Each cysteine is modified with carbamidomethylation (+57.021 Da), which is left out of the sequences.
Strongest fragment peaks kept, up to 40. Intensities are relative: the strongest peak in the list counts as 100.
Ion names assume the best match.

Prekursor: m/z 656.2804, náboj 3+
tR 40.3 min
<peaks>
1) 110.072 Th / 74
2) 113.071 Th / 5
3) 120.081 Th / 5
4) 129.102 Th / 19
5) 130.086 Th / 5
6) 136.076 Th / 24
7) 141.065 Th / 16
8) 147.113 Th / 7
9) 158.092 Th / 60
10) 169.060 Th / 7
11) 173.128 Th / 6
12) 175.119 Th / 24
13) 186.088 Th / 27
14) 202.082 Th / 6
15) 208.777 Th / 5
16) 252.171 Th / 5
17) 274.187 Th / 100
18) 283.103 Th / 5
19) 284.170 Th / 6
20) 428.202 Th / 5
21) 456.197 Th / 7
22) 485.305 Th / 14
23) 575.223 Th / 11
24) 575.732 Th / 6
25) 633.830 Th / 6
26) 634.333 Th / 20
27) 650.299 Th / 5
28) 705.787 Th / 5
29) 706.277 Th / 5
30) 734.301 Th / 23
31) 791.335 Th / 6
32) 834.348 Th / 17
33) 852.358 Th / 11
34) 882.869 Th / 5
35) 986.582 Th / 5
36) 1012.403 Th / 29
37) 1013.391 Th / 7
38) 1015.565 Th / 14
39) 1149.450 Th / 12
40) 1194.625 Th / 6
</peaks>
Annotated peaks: y_1 +R 175.119 | y_2 +V 274.187 | y_5 +TCD 650.299 | y_6 +W(+15.99) 852.358 | y_7 +C 1012.403 | y_8 +H 1149.450 | y_8^2 575.223 | y_11^2 +GGF 705.787 | y_12^2 +G 734.301 | y_14^2 +SL 834.348 | b_2 +NA 186.088 | y_15-NH3^2 882.869 | b_2-NH3 169.060 | b_3-NH3 283.103 | a_2 158.092 | int. NS 202.082 | immonium H 110.072 | immonium F 120.081
Suggested sequence: NANSLGGGFHCW(+15.99)TCDVR
Confidence in the match: very likely
Mods: oxidation on W12 | Molecular formula: C81H119N27O27S2 | Theoretical neutral mass: 1965.8210 Da | Precursor mass error: -0.8 ppm | Bonds covered: 10 of 16 | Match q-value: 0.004 | Neutral mass: 1965.819 Da | Order not fixed by the main ion series: N1-A2, S4-L5, G7-F9, T13-D15

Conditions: Sample organism: Homo sapiens. Sample details: run type: fraction series; material: kidney cortex biopsy, pooled; fraction: gel slice 14. The digest was prepared with trypsin. MS used: Q Exactive HF.